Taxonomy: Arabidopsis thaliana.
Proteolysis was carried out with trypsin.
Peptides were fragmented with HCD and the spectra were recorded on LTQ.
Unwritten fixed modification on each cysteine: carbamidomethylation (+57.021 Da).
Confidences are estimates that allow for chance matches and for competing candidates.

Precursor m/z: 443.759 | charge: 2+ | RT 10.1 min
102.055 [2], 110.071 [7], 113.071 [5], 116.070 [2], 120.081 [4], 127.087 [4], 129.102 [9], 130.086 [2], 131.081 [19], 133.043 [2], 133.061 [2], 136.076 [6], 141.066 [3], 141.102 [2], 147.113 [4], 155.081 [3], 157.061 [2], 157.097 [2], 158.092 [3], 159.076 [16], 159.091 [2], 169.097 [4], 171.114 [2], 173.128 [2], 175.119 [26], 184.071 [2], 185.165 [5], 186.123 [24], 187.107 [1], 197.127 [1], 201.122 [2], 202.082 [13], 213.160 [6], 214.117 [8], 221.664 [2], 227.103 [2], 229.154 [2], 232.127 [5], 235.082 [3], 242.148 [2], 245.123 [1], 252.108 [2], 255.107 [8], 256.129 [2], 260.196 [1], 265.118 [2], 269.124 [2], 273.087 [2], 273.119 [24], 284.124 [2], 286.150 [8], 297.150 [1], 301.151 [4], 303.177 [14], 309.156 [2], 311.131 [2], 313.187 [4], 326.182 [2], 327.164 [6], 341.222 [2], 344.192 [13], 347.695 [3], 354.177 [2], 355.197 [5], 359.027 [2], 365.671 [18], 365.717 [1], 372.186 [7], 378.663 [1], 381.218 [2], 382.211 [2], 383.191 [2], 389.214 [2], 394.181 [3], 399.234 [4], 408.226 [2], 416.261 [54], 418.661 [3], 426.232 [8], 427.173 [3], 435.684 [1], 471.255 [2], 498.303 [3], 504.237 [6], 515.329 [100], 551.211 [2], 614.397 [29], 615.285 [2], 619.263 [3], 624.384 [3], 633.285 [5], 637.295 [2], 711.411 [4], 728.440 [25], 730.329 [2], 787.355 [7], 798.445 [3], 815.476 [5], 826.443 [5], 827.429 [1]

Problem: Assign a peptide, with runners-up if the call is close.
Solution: ASNVVIQR
Confidence: 0.99

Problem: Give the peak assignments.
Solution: a2 (131.081), b2-H2O (141.066), y1-NH3 (158.092), b2 (159.076), y1 (175.119), internal SN-H2O (184.071), internal VI-CO (185.165), internal NV-CO (186.123), internal SN (202.082), internal VI (213.160), internal NV (214.117), internal IQ (242.148), a3 (245.123), b3-H2O (255.107), b3 (273.119), y2-NH3 (286.150), internal SNV (301.151), y2 (303.177), internal NVV (313.187), a4 (344.192), b4-H2O (354.177), b4 (372.186), y3-NH3 (399.234), y3 (416.261), b5 (471.255), y4-NH3 (498.303), y4 (515.329), y5 (614.397), y6-NH3 (711.411), y6 (728.440), y7-NH3 (798.445), y7 (815.476)

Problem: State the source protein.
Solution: Adenosine kinase 1 (ADK1, Q9SF85), residues 325 to 332 (shared; other genes: 6).